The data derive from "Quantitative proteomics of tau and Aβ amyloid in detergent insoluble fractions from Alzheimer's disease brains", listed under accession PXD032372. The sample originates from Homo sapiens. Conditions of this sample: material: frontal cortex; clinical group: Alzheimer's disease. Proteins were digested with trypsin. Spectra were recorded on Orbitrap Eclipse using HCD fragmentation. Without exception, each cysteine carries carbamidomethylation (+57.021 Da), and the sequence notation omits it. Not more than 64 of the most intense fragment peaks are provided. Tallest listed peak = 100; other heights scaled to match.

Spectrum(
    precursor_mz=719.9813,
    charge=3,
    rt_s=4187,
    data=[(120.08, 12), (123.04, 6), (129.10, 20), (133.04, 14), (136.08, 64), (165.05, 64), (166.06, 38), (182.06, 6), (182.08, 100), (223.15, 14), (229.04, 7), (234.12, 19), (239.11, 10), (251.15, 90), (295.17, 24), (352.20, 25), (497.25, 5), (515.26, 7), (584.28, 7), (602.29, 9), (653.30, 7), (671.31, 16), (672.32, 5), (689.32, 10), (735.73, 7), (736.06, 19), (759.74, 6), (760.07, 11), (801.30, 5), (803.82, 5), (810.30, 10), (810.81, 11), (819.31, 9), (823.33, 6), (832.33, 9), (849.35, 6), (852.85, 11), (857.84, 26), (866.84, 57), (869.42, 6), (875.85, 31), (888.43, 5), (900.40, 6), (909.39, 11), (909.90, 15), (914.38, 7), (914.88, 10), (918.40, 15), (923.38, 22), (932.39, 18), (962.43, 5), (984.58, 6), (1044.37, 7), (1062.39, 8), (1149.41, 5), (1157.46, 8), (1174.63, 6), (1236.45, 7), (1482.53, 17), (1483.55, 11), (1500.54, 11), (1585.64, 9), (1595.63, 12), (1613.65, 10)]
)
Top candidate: IHTYSSPTFCDHCGSLLY (0.99)
Modified residues: only the fixed ones | Calculated monoisotopic mass: 2156.9296 Da | Explained intensity: 54% | Bonds covered: 10 of 17 | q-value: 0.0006 | Protein match: Protein kinase C beta type (PRKCB, P05771) | Peptide ends: one end was not made by the enzyme | Residues the ladder does not order: I1-H2, P7-C13
Marked peaks: [(182.08, "y(1) +Y"), (295.17, "y(2) +L"), (251.15, "b(2) +IH"), (352.20, "b(3) +T"), (515.26, "b(4) +Y"), (602.29, "b(5) +S"), (689.32, "b(6) +S"), (803.82, "b(13)^2+"), (832.33, "b(14)^2+ +G"), (875.85, "b(15)^2+ +S"), (932.39, "b(16)^2+ +L"), (497.25, "b(4)-H2O"), (584.28, "b(5)-H2O"), (671.31, "b(6)-H2O"), (869.42, "b(8)-H2O"), (823.33, "b(14)-H2O^2+"), (866.84, "b(15)-H2O^2+"), (923.38, "b(16)-H2O^2+"), (223.15, "a(2)"), (239.11, "HT internal"), (120.08, "immonium F"), (133.04, "immonium C(cam)"), (136.08, "immonium Y")]